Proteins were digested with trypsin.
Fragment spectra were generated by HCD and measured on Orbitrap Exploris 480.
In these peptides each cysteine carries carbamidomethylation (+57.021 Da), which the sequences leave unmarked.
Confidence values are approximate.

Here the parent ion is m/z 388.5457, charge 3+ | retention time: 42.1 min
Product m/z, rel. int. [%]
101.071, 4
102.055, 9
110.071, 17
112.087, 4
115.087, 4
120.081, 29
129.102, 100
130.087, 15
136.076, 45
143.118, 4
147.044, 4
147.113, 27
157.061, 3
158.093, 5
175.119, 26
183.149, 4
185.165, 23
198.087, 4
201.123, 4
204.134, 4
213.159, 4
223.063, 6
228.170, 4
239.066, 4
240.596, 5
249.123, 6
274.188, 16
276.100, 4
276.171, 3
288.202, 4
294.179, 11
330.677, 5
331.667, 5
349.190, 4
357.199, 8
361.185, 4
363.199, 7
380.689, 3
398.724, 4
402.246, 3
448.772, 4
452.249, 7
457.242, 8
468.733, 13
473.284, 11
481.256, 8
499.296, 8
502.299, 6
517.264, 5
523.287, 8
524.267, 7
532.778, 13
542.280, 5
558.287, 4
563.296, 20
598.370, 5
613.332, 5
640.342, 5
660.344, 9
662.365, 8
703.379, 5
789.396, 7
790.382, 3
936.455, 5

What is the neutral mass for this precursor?
M = (m/z − 1.00728) × 3 = 1162.615 Da.

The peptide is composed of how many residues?
It contains 10 residues.

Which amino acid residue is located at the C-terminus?
Lysine, K.

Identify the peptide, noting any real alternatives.
VKFEHATGFK [99%]

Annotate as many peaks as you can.
102.055 imm(E) | 110.071 imm(H) | 120.081 imm(F) | 129.102 y1-18 | 130.087 y1-17 | 147.113 y1 | 228.170 b2 | 276.171 y2-18 | 294.179 y2 | 330.677 y6^2 | 452.249 y4 | 468.733 y8^2 | 523.287 y5 | 524.267 y9-17^2 | 532.778 y9^2 | 660.344 y6 | 789.396 y7 | 936.455 y8

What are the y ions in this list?
y1, y2, y4, y5, y6, y7, y8 and y9.

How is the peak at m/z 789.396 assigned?
The peak at m/z 789.396 is assigned to y7, which represents the last 7 residues (EHATGFK), charge 1+.